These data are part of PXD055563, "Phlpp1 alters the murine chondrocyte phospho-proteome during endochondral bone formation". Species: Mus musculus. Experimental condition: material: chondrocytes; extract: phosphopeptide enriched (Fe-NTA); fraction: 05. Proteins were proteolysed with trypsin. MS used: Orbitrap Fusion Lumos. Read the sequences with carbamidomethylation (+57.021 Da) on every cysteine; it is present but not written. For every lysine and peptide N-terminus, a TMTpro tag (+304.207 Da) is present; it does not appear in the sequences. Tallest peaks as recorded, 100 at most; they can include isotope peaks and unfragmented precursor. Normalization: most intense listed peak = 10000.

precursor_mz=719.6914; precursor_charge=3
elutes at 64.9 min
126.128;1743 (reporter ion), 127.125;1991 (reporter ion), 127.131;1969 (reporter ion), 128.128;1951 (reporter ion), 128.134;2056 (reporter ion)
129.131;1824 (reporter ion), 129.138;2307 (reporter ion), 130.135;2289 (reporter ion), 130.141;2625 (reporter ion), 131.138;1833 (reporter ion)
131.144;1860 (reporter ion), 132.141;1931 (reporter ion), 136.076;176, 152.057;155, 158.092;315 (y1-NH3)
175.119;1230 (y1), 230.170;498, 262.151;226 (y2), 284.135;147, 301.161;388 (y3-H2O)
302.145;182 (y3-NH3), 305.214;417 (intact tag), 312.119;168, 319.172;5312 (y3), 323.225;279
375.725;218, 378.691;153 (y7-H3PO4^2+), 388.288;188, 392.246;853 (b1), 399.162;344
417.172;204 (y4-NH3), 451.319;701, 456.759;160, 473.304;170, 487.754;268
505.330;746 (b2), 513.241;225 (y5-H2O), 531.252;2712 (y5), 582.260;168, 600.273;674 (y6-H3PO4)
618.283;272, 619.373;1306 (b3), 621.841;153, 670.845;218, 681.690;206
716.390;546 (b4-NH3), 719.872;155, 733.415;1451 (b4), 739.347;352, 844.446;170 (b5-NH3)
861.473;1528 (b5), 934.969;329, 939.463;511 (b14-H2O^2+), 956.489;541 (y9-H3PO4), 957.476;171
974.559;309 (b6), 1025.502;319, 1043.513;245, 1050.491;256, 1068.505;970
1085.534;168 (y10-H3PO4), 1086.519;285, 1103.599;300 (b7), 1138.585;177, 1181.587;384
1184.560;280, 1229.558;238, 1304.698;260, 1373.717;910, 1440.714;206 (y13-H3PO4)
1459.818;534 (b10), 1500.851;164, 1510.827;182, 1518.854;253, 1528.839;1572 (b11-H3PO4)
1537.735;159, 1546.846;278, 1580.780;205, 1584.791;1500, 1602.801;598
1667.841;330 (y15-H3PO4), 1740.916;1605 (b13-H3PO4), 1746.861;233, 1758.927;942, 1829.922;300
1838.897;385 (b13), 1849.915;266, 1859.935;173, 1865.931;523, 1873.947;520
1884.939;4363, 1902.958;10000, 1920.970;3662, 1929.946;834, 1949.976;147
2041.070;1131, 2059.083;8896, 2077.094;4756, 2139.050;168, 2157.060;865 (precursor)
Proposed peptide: SLNNQIESIRS(ph)PDGSR
Confidence: 0.98
Error: -1.1 ppm | Bond coverage: 12 of 15 | Protein: Collagen alpha-1(II) chain (Col2a1, P28481) | Protein positions: 1261-1276 | Measured neutral mass: 2156.052 Da | Residues the ladder does not order: S8-R10, P12-D13